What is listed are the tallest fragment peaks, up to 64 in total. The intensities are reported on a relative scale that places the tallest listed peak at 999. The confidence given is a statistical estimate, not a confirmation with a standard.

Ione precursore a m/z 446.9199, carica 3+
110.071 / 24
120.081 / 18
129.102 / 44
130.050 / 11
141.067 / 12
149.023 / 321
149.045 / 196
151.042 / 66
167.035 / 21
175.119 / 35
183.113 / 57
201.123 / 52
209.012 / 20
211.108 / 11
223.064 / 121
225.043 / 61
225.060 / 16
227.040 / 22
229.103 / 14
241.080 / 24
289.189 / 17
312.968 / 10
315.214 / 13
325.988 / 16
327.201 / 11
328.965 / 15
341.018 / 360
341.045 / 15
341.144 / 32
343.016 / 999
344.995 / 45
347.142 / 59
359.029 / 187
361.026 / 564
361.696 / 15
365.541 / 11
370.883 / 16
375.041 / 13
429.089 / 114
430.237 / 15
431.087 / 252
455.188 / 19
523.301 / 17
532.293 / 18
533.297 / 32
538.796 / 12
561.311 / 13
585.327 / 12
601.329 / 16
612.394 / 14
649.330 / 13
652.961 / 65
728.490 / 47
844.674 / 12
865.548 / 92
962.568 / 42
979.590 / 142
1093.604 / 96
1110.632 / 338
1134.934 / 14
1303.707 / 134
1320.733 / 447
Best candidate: EVMNHVLGKRR (confident, 99%)
Modifications: none; Protein's organism: Homo sapiens; Stretches of unproven order: E1-V2, L7-R10
Assignments:
110.071 → imm H
175.119 → y1+
201.123 → a2+
211.108 → b2-H2O+
315.214 → y5++
327.201 → y8+++
370.883 → y9+++
612.394 → y5-NH3+
728.490 → y6+
865.548 → y7+
962.568 → y8-NH3+
979.590 → y8+
1093.604 → y9-NH3+
1110.632 → y9+

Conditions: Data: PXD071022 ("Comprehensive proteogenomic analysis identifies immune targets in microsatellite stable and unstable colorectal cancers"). Material from Homo sapiens was analysed. The sample: material: primary tumor tissue (colon); clinical group: colorectal adenocarcinoma; extract: HLA class I peptides (W6/32 immunoprecipitation). Keep in mind that nobody digested this sample with a protease before measuring it. Acquired on Orbitrap Ascend.